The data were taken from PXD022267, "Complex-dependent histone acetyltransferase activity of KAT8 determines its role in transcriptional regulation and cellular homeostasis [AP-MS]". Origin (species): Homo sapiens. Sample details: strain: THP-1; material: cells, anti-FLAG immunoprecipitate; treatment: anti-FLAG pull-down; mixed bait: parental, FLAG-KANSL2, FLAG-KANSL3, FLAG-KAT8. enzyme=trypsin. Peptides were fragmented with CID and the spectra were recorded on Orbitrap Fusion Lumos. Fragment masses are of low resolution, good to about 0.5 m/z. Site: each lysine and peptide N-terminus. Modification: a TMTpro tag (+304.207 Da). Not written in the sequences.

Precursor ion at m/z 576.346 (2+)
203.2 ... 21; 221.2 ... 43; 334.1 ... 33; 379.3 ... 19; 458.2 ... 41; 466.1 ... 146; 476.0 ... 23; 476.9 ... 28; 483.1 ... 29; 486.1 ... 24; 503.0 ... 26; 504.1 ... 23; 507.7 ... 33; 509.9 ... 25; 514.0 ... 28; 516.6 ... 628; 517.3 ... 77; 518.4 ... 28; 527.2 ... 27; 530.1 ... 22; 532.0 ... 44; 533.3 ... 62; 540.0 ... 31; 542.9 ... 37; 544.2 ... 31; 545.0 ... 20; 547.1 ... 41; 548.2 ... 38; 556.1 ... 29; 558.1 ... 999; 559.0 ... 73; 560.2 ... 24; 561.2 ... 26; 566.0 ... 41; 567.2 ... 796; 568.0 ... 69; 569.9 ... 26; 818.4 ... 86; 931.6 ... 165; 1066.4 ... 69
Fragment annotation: y(2) = 221.2; y(3) = 334.1; b(2) = 547.1; b(5) = 818.4; b(6) = 931.6; y(5)-H2O = 486.1; prec-H2O^2 = 567.2
Putative IDs:
1. ELTGLLTT [low]
Precursor neutral mass: 1150.677 Da